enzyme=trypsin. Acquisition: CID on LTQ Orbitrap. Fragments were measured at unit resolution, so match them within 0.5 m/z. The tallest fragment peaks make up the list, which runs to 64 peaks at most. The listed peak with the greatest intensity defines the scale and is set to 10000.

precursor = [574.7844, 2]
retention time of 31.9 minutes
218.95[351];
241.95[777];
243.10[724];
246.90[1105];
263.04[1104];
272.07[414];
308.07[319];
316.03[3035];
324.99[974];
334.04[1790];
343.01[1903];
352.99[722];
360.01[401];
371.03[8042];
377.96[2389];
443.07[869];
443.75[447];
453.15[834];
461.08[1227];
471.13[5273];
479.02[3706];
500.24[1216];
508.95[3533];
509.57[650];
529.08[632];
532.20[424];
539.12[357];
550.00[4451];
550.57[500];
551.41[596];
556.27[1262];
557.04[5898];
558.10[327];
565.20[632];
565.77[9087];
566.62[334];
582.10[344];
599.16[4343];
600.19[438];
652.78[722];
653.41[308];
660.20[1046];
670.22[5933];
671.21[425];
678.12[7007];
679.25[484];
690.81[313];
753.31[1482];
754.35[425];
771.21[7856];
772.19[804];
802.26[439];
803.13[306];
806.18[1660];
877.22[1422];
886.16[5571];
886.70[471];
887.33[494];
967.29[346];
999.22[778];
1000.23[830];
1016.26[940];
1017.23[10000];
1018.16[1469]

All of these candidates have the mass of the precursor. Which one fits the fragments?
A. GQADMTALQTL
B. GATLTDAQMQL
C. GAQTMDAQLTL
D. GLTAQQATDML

Choice D, GLTAQQATDML.

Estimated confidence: secure
Fragment matches: 263.04 y2, 377.96 y3, 479.02 y4, 550.00 y5, 678.12 y6, 806.18 y7, 877.22 y8, 272.07 b3, 343.01 b4, 471.13 b5, 599.16 b6, 670.22 b7, 771.21 b8, 886.16 b9, 1017.23 b10, 360.01 y3-H2O, 461.08 y4-H2O, 660.20 y6-H2O, 324.99 b4-H2O, 453.15 b5-H2O, 582.10 b6-NH3, 999.22 b10-H2O, 1000.23 b10-NH3, 443.07 a5, 565.77 p-H2O(2+), 600.19 b6 iso1, 671.21 b7 iso1, 679.25 y6 iso1, 772.19 b8 iso1, 1018.16 b10 iso1